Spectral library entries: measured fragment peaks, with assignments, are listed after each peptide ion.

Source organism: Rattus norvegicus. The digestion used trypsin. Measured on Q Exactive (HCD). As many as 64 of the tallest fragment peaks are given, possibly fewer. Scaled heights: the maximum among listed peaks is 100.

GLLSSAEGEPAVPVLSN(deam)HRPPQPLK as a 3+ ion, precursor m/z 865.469
143.1175;16 "a2",
147.1131;17 "y1",
155.0809;18,
169.0974;15,
169.1334;8,
171.1128;21 "b2",
183.1491;24,
187.0721;8,
197.1292;10,
201.1238;16,
211.1444;21,
229.1189;10,
240.1716;12,
254.1140;7,
260.1980;13 "y2",
268.1653;33 "int PAV",
284.1969;12 "b3",
300.1552;24,
339.2028;7 "int QPL",
340.1860;18,
357.2514;8 "y3",
371.2304;11 "b4",
382.2443;20,
397.2053;20 "int EPAV",
399.2240;15,
410.2422;14,
454.2299;11,
468.2453;9,
489.3024;31,
494.2647;8,
511.2893;17 "b6-H2O",
512.2777;9,
521.2725;8,
539.2815;24,
588.3702;13,
626.3134;11,
679.4155;14 "y6",
717.4100;9,
742.4204;15 "y13^2",
765.4065;15,
793.9177;12,
846.4522;31,
875.9986;24 "y16^2",
959.5337;12,
969.0302;11 "y18^2",
972.5687;41 "y8",
992.4761;9,
1016.5567;38,
1103.5907;44 "y21-H2O^2",
1105.5778;9,
1155.5789;8,
1156.6077;13 "y10-H2O",
1172.6235;8,
1174.6257;10 "y10",
1190.6249;100 "b13-H2O",
1217.5526;17,
1301.6660;9,
1315.7015;18,
1316.6792;7,
1319.6659;52,
1330.6515;7,
1388.6873;15,
1432.7405;13,
1483.8401;65 "y13"
Confidence: 98%